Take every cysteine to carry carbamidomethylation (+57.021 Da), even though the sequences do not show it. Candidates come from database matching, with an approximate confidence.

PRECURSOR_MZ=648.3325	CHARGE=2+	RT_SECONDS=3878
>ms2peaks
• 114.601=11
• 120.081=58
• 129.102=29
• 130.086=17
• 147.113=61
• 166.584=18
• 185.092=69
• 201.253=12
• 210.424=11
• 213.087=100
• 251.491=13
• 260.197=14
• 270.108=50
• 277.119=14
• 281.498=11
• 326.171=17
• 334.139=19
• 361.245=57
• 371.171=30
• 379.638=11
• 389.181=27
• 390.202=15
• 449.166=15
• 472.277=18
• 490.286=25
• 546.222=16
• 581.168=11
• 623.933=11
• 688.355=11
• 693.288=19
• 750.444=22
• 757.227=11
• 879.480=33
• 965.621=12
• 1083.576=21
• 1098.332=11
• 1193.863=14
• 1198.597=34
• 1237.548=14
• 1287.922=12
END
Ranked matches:
1. PDGFEFLETLK 99%
Elemental formula: C61H90N12O19 | Monoisotopic mass: 1294.6445 Da | Precursor mass error: +4.6 ppm | Intensity explained: 72% | Organism: Homo sapiens | Neutral mass: 1294.650 Da | Stretches of unproven order: none
Fragment assignments:
| m/z | ion |
|---|---|
| 120.08 | F immonium |
| 129.10 | y1-H2O |
| 130.09 | y1-NH3 |
| 147.11 | y1 |
| 185.09 | a2 |
| 213.09 | b2 |
| 260.20 | y2 |
| 270.11 | b3 |
| 277.12 | int(FE) |
| 334.14 | int(GFE) |
| 361.25 | y3 |
| 390.20 | int(EFL) |
| 449.17 | int(DGFE) |
| 472.28 | y4-H2O |
| 490.29 | y4 |
| 546.22 | b5 |
| 693.29 | b6 |
| 750.44 | y6 |
| 879.48 | y7 |
| 1083.58 | y9 |
| 1198.60 | y10 |

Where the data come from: Sample source (organism): Homo sapiens. Sample conditions: clinical group: histologically normal; time: adult; material: esophagus; extract: basic reversed-phase peptide fractionation; method: basic reversed-phase fractionation, LTQ Orbitrap Velos; fraction: 17. Fragmentation = HCD.